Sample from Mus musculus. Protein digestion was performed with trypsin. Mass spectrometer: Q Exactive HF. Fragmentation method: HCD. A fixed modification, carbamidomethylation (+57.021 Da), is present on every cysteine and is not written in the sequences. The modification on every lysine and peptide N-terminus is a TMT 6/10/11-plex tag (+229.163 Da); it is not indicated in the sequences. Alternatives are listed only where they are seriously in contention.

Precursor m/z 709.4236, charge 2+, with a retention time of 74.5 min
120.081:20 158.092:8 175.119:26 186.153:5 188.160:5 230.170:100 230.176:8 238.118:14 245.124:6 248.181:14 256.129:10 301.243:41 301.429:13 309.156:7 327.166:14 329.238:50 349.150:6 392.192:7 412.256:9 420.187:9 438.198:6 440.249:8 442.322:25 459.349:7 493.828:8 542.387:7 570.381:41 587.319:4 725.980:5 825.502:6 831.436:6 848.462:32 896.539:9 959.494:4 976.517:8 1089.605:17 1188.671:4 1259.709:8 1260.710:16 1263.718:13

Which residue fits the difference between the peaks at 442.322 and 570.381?
A residue mass of 128.059, that of glutamine (Q), matches the observed gap of 128.059.

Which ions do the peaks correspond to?
- 175.119: y1 +R
- 848.462: y8
- 976.517: y9 +Q
- 1089.605: y10 +L
- 329.238: b1 +V
- 442.322: b2 +L
- 570.381: b3 +Q
- 825.502: b6 +PGT
- 896.539: b7 +A
- 158.092: y1-17
- 245.124: y2-17
- 392.192: y3-17
- 831.436: y8-17
- 959.494: y9-17
- 301.243: a1
- 542.387: a3
- 238.118: int(PGT-18)
- 256.129: int(PGT)
- 327.166: int(PGTA)
- 440.249: int(PGTAL)
- 587.319: int(PGTALF)
- 120.081: imm. F
- 230.170: intact tag

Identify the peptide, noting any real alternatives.
VLQPGTALFSR
Estimated probability: 0.99